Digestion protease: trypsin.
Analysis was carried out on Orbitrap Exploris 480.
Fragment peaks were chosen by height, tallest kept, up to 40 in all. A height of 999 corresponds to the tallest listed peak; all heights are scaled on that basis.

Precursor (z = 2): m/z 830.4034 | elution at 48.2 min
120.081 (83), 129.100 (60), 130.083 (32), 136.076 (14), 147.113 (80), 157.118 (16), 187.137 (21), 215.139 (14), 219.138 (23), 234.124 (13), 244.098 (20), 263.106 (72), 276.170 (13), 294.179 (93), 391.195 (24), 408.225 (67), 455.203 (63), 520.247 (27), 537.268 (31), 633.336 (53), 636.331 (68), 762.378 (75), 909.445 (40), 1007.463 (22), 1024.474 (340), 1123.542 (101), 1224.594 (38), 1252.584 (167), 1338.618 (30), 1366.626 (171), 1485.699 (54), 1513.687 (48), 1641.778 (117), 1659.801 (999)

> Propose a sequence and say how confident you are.
1) RYEAIEFDVENFK [0.99]

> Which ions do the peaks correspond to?
1659.80,parent
1024.47,b8
1366.63,b11
1252.58,b10
1123.54,b9
294.18,y2
120.08,Imm-F
147.11,y1
762.38,b6
636.33,y5
408.23,y3
1485.70,y12-18
633.34,b5
1513.69,b12
909.45,b7
1224.59,a10
537.27,y4
520.25,b4
391.20,y3-17
136.08,Imm-Y
276.17,y2-18

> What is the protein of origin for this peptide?
Cytosolic non-specific dipeptidase (EOD39_5334, A0A444UEK5, Acipenser ruthenus), residues 1105 to 1117.

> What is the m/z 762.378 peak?
Peak at m/z 762.378, assigned b6: the first 6 residues (RYEAIE), charge 1+.

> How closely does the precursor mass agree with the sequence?
Calculated m/z: 830.4043; error: -1.1 ppm.